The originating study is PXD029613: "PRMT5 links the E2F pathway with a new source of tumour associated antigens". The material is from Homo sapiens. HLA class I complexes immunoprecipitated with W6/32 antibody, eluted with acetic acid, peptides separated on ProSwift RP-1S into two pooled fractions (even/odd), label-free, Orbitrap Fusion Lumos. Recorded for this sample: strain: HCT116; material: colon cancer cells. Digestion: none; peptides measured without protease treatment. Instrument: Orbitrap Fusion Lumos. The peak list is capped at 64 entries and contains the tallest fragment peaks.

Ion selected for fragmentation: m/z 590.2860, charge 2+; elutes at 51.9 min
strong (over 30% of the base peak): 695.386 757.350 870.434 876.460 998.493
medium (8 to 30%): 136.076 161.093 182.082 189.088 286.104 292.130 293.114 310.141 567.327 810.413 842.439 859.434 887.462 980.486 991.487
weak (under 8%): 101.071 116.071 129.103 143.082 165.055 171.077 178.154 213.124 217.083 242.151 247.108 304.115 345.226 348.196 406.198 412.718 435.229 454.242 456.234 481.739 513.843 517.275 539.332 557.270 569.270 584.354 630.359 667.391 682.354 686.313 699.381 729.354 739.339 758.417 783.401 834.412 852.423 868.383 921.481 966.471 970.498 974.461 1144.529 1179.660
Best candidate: STDPREALQY
Confidence: 99%
Modified residues: none; Error: +0.6 ppm; Cleavages seen: 7 of 9; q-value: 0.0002; Precursor neutral mass: 1178.557 Da
Fragment assignments: 182.082 -> y1; 310.141 -> y2; 876.460 -> y7; 991.487 -> y8; 189.088 -> b2; 304.115 -> b3; 557.270 -> b5; 686.313 -> b6; 757.350 -> b7; 870.434 -> b8; 998.493 -> b9; 292.130 -> y2-H2O; 293.114 -> y2-NH3; 406.198 -> y3-NH3; 859.434 -> y7-NH3; 974.461 -> y8-NH3; 171.077 -> b2-H2O; 286.104 -> b3-H2O; 739.339 -> b7-H2O; 852.423 -> b8-H2O; 980.486 -> b9-H2O; 161.093 -> a2; 729.354 -> a7; 842.439 -> a8; 970.498 -> a9; 217.083 -> int(TD); 242.151 -> int(LQ); 454.242 -> int(PREA); 567.327 -> int(PREAL); 695.386 -> int(PREALQ); 101.071 -> immonium Q; 136.076 -> immonium Y